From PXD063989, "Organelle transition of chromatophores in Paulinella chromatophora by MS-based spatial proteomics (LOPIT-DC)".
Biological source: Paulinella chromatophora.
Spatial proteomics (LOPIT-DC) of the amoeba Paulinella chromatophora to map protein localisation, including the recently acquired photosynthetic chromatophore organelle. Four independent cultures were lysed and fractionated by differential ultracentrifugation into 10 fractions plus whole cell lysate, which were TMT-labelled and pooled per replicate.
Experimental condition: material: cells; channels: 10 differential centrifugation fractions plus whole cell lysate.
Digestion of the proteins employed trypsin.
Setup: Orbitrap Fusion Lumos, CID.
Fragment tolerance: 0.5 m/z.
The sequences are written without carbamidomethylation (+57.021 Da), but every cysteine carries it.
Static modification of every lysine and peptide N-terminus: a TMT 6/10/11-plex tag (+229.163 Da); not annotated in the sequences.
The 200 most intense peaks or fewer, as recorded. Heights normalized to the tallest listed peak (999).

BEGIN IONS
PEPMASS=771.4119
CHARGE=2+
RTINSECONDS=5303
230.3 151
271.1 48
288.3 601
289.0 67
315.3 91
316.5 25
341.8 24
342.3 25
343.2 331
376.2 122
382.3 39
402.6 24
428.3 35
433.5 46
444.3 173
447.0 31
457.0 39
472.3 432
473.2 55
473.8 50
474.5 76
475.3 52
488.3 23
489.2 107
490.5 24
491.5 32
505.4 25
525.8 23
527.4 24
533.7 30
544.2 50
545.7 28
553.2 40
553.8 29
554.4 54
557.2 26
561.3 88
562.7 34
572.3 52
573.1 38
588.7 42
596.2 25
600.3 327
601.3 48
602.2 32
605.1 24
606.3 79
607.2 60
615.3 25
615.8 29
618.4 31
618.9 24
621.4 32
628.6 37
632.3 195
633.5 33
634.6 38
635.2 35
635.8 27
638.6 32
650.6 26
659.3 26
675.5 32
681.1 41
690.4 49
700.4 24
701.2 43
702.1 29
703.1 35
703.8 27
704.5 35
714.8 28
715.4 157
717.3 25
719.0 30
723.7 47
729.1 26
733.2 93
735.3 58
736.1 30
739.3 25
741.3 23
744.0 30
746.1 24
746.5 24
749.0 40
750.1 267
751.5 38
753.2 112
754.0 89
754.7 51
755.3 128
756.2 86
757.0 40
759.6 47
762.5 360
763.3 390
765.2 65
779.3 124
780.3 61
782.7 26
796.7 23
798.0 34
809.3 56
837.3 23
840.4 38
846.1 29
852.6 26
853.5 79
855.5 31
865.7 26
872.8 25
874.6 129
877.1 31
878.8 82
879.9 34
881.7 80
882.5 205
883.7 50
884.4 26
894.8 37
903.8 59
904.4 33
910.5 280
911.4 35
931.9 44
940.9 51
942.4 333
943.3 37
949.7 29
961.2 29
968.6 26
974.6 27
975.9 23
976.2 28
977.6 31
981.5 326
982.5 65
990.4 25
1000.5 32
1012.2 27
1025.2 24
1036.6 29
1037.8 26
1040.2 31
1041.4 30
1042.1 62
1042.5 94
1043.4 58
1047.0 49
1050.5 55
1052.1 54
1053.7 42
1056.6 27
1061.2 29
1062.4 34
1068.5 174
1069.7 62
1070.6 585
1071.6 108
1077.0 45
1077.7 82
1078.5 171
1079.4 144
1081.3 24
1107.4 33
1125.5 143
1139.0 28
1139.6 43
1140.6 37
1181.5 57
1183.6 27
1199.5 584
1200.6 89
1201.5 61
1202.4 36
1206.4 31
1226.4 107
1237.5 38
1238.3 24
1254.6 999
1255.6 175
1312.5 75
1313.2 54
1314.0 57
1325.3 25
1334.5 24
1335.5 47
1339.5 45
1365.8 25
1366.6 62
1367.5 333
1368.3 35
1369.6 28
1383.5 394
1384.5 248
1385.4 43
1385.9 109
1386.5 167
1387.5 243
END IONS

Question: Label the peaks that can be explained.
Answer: y2 +LR = 288.3, y5 +SGE = 561.3, y6 +A = 632.3, y7 +F = 779.3, y8 +Y = 942.4, y9 +Q = 1070.6, y10 +E = 1199.5, b1 +L = 343.2, b2 +E = 472.3, b3 +Q = 600.3, b4 +Y = 763.3, b5 +F = 910.5, b6 +A = 981.5, b7 +S = 1068.5, b8 +G = 1125.5, b9 +E = 1254.6, b10 +L = 1367.5, y6-NH3 = 615.3, b7-H2O = 1050.5, b9-NH3 = 1237.5, a1 = 315.3, a2 = 444.3, a3 = 572.3, parent-H2O++ = 762.5, b2 isotope = 473.2, b3 isotope = 601.3, y6 isotope = 633.5, y7 isotope = 780.3, b5 isotope = 911.4, y8 isotope = 943.3, b6 isotope = 982.5, b7 isotope = 1069.7, y9 isotope = 1071.6, y10 isotope = 1200.6, b9 isotope = 1255.6, b10 isotope = 1368.3

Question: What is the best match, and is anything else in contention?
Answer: LEQYFASGELR
Probability correct: 0.99

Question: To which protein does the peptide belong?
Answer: Allophycocyanin, beta subunit (apcB, B1X3X6), residues 27 to 37 (not unique: other genes encoding it, 1).

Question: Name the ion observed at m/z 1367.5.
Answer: The m/z 1367.5 peak is b10, meaning the first 10 residues (LEQYFASGEL), charge 1+.

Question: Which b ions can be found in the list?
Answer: b1, b2, b3, b4, b5, b6, b7, b8, b9 and b10.